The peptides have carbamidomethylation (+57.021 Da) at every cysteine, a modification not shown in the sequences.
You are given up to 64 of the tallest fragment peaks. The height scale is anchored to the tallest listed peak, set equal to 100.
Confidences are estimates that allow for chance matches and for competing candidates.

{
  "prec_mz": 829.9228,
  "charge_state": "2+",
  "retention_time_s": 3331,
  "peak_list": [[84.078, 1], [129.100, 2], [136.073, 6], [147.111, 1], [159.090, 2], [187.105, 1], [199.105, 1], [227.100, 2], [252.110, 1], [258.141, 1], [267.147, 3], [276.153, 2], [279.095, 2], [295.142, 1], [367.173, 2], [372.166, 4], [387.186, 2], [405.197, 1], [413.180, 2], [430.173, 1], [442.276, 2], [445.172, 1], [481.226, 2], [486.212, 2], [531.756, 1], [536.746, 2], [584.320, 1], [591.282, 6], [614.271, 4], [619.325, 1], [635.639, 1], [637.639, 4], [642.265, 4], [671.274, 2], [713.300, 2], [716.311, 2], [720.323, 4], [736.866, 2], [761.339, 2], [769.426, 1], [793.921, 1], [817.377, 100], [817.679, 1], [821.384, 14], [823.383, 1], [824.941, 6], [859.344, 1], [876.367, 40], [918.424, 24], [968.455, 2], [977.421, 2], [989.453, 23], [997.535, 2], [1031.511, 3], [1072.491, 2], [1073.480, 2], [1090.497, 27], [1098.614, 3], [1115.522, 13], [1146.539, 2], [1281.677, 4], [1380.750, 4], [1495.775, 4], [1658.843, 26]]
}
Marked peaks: 136.073 is Imm-Y, 147.111 is y1, 279.095 is b2, 584.320 is y11++, 769.426 is y7, 997.535 is y9, 1281.677 is y12, 1380.750 is y13, 1495.775 is y14, 1658.843 is prec
Rank 1: YDVNGIEVHDLGLSK
Certainty: probable
PTMs: none; Elemental formula: C73H115N19O25; Mass error: -0.1 ppm; Protein: Small ribosomal subunit protein uS7 (rps7, A0A1N5SNB1); Location: 9-23; Order not shown by the fragments: G5-I6, E7-V8, H9-S14

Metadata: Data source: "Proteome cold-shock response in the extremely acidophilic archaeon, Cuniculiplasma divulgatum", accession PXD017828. Organism: Cuniculiplasma divulgatum. Recorded for this sample: strain: S5 (JCM 30642T); material: cells; medium: modified DSMZ medium 88. Proteolytic enzyme: trypsin.